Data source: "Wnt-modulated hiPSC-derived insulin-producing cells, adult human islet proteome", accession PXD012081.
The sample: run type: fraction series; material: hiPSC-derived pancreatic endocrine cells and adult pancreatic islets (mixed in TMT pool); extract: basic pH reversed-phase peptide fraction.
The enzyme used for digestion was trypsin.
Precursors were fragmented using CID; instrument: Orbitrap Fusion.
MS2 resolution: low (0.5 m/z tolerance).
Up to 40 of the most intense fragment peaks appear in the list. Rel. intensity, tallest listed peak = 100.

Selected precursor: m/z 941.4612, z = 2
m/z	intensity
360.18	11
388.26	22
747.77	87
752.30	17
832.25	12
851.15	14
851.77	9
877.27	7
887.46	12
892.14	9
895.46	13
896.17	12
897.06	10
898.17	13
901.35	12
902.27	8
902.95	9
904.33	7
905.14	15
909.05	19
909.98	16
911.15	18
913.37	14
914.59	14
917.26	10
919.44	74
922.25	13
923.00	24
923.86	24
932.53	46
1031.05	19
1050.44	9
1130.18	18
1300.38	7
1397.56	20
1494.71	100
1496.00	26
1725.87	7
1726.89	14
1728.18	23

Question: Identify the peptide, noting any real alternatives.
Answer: [TMT6plex]-GTPPGLVAQSC[Carbamidomethyl]C[Carbamidomethyl]YSR
Estimated confidence: 0.99
Alternative assignments: -

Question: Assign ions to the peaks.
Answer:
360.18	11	a2
388.26	22	b2
747.77	87	y13++
752.30	17	b6
832.25	12	y6
851.15	14	b7
851.77	9	none
877.27	7	none
887.46	12	none
892.14	9	none
895.46	13	none
896.17	12	none
897.06	10	none
898.17	13	none
901.35	12	none
902.27	8	none
902.95	9	none
904.33	7	b8-H2O
905.14	15	none
909.05	19	none
909.98	16	none
911.15	18	none
913.37	14	none
914.59	14	none
917.26	10	none
919.44	74	none
922.25	13	b8
923.00	24	none
923.86	24	none
932.53	46	precursor-H2O++
1031.05	19	y8
1050.44	9	b9
1130.18	18	y9
1300.38	7	y11
1397.56	20	y12
1494.71	100	y13
1496.00	26	none
1725.87	7	none
1726.89	14	none
1728.18	23	none

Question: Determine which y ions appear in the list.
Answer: y6, y8, y9, y11, y12 and y13.

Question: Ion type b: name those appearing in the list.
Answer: b2, b6, b7, b8 and b9.

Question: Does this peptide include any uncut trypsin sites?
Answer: No site was missed.

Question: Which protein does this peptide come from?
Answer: Alpha-tubulin N-acetyltransferase 1 (ATAT1, Q5SQI0), residues 324 to 338.